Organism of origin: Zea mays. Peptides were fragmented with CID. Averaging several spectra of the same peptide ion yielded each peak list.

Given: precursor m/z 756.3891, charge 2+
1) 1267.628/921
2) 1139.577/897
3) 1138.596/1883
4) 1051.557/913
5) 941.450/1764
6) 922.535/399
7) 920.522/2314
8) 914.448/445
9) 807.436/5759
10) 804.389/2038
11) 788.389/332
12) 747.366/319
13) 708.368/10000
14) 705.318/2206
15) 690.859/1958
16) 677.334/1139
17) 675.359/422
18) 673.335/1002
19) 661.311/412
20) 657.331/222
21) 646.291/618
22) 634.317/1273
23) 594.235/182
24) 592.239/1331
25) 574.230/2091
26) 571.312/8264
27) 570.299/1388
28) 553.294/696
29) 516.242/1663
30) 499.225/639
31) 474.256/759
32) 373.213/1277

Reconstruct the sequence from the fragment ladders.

Precursor neutral mass is 1510.764 Da (m/z 756.3891, charge state 2+).

y series, C-terminal residue first, counted from water plus a proton (19.018):
y? 373.213: +354.195 = an unresolved gap
y? 474.256: +101.043 = T
y? 571.312: +97.056 = P
y? 708.368: +137.056 = H
y? 807.436: +99.068 = V
y? 920.522: +113.086 = L/I
y? 1051.557: +131.035 = M
y? 1138.596: +87.039 = S
y? 1267.628: +129.032 = E
Difference between MH+ and the last y ion: 244.14 = a gap that may be L/I + M (this step gives no order)

b series, N-terminal end first, starting from the mass of a proton (1.007):
b? 592.239: +591.232 = an unresolved gap
b? 705.318: +113.079 = L/I
b? 804.389: +99.071 = V
b? 941.450: +137.061 = H

Partial sequence: [244.14]ESMLVHPT[354.195]. Read L as L or I.

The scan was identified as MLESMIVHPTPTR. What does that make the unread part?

Gap 244.14 -> ML (244.125)
Gap 354.195 -> PTR (354.202)
Peptide mass: 1510.764 Da (calculated).

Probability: 0.99
Marked peaks:
- 373.213: y3
- 474.256: y4
- 571.312: y5
- 574.230: b5-H2O
- 592.239: b5
- 634.317: y11++
- 677.334: a6
- 690.859: y12++
- 705.318: b6
- 708.368: y6
- 747.366: parent-H2O++
- 804.389: b7
- 807.436: y7
- 920.522: y8
- 941.450: b8
- 1051.557: y9
- 1138.596: y10
- 1267.628: y11